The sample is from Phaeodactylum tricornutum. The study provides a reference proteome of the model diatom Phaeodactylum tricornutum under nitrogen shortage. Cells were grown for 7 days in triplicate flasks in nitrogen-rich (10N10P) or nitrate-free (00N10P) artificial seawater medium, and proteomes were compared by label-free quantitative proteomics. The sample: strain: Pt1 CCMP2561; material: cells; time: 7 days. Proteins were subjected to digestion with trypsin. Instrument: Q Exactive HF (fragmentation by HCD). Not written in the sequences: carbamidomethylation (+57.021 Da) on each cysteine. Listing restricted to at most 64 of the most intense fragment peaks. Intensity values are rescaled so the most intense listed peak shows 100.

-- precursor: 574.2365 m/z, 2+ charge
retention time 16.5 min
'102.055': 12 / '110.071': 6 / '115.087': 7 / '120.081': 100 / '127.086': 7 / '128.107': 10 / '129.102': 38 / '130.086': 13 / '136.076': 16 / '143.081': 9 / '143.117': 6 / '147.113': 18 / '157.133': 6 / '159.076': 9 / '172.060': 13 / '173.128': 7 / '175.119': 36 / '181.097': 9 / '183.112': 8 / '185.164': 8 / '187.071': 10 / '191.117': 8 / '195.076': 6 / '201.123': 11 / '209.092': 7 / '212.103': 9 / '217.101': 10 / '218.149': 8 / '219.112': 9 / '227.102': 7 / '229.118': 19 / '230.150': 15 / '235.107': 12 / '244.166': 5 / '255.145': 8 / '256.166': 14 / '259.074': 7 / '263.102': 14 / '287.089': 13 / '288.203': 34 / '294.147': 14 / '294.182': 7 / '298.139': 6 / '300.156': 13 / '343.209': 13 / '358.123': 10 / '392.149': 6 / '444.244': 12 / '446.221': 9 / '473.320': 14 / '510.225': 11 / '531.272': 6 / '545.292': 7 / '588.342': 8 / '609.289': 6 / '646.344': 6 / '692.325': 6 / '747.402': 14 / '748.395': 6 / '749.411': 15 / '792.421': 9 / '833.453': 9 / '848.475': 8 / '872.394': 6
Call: FDEM[Oxidation]VTDM[Oxidation]K
Certainty: 0.99
Modified residues: oxidation on M4 and oxidation on M8 | Mass error: +1.0 ppm | Share of listed intensity explained: 36% | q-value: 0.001 | Protein's organism: Phaeodactylum tricornutum | Precursor neutral mass: 1146.458 Da
Peak identities: Imm-E = 102.055, Imm-F = 120.081, y1-18 = 129.102, y1-17 = 130.086, y1 = 147.113, y2-64 = 230.150, a2 = 235.107, b2 = 263.102, y2 = 294.147, b3 = 392.149, y4-64 = 446.221, y4 = 510.225, y5-64 = 545.292, y5 = 609.289, y6-64 = 692.325